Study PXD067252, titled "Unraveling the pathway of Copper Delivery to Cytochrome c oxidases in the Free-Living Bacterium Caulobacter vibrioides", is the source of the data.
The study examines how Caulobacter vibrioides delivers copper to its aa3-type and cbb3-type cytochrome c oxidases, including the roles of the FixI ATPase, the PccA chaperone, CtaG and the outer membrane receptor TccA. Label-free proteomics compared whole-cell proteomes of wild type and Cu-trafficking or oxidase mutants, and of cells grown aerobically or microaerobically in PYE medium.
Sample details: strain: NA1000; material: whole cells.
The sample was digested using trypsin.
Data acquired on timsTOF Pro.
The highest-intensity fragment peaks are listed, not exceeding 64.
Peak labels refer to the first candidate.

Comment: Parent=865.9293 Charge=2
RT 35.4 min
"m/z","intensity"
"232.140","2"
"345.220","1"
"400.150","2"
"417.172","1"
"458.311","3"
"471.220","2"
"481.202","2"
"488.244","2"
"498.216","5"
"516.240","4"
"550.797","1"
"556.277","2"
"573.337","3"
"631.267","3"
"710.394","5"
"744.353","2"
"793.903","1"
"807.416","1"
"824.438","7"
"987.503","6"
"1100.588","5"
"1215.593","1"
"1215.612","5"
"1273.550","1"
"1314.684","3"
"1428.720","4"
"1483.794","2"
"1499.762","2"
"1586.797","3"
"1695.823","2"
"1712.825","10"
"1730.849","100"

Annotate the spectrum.
mz,ion
232.140,y2 +GR
345.220,y3 +I
458.311,y4 +L
573.337,y5 +D
710.394,y6 +H
824.438,y7 +N
987.503,y8 +Y
1100.588,y9 +L
550.797,y9^2
1215.612,y10 +D
1314.684,y11 +V
1428.720,y12 +N
1499.762,y13 +A
1586.797,y14 +S
793.903,y14^2
417.172,b5
516.240,b6 +V
631.267,b7 +D
744.353,b8 +L
1273.550,b12
807.416,y7-17
400.150,b5-17
488.244,a6
1730.849,p

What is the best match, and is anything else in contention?
GSSANVDLYNHDLIGR 99%

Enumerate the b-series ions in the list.
b5, b6, b7, b8 and b12.